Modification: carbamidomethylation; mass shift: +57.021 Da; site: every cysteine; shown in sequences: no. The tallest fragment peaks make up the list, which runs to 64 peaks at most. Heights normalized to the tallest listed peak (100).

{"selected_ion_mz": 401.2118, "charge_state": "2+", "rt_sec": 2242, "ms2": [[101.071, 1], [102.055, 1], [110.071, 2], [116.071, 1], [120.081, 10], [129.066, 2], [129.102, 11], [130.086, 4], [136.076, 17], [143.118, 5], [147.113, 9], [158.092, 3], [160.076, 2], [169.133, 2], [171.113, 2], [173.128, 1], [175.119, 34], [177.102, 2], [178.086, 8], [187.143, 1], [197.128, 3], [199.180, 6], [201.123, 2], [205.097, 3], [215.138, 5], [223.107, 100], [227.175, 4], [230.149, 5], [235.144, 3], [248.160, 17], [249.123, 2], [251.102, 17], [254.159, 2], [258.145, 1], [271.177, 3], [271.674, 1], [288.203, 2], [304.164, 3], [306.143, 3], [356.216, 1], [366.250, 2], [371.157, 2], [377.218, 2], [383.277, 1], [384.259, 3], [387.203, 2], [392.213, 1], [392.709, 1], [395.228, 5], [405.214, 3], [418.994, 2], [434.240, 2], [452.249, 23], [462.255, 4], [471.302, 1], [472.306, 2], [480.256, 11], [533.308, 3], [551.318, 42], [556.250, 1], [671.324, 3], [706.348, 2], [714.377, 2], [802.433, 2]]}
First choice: SYVGFTK
Probability: 0.99
Modifications: none
Chemical formula: C38H56N8O11
Precursor error: +2.7 ppm
Intensity explained: 67%
Bond coverage: 6 of 6
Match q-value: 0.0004
Protein match: Cyclase (Mp_6g02310, A0AAF6BMP5)
Residues the ladder does not order: none
Assignments: 120.08 -> immonium F; 129.10 -> y1-H2O; 130.09 -> y1-NH3; 136.08 -> immonium Y; 147.11 -> y1; 177.10 -> int(GF-CO); 205.10 -> int(GF); 223.11 -> a2; 230.15 -> y2-H2O; 248.16 -> y2; 249.12 -> int(FT); 251.10 -> b2; 304.16 -> int(VGF); 306.14 -> int(GFT); 377.22 -> y3-H2O; 395.23 -> y3; 405.21 -> int(VGFT); 434.24 -> y4-H2O; 452.25 -> y4; 533.31 -> y5-H2O; 551.32 -> y5; 714.38 -> y6

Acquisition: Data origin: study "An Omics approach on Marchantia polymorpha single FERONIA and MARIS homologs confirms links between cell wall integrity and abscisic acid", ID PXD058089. The sample was sourced from Marchantia polymorpha. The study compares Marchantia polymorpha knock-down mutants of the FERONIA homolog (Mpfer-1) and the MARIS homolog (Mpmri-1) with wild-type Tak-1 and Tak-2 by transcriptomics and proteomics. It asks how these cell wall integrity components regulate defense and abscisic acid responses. The sample: run type: fraction series; material: thallus with rhizoids; pooled conditions: Tak-1, Tak-2, Mpfer-1, Mpmri-1; extract: strong cation exchange fractionation; fraction: SCX fraction 8. Proteins were proteolysed with trypsin. The instrument in this experiment was Q Exactive Plus; ions were fragmented by HCD.